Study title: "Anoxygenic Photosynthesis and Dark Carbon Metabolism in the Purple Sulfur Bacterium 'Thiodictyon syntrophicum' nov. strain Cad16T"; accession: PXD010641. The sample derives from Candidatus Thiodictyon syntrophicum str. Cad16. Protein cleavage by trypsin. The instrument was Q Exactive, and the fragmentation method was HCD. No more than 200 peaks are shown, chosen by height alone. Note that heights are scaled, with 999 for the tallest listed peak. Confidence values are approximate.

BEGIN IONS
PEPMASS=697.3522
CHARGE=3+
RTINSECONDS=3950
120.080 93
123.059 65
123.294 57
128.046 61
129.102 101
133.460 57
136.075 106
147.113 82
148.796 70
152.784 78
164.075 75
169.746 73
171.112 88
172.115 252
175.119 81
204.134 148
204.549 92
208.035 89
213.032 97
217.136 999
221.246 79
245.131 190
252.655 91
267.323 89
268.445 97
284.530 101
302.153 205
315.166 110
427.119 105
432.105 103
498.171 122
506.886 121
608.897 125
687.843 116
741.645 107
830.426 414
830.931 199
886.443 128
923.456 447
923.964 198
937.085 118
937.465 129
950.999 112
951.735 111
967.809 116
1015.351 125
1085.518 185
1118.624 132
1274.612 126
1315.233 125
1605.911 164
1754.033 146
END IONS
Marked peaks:
mz,ion
147.113,y1
204.134,y2
1085.518,y9
830.426,y14²⁺
923.456,y16²⁺
245.131,b2
302.153,b3
129.102,y1-H2O
315.166,y3-H2O
886.443,y15-NH3²⁺
217.136,a2
171.112,internal LG
120.080,imm F
830.931,y14²⁺+i
923.964,y16²⁺+i
Best hit: MLGEPHNLLHEFPELEGK
Conf.: strong, 90%
Runners-up: none in contention
Mass error: +2.2 ppm; Share of listed intensity explained: 48%; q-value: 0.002; Protein match: GTP-binding protein (THSYN_25450, A0A2K8UEL8); Taxon: Candidatus Thiodictyon; Observed mass: 2089.035 Da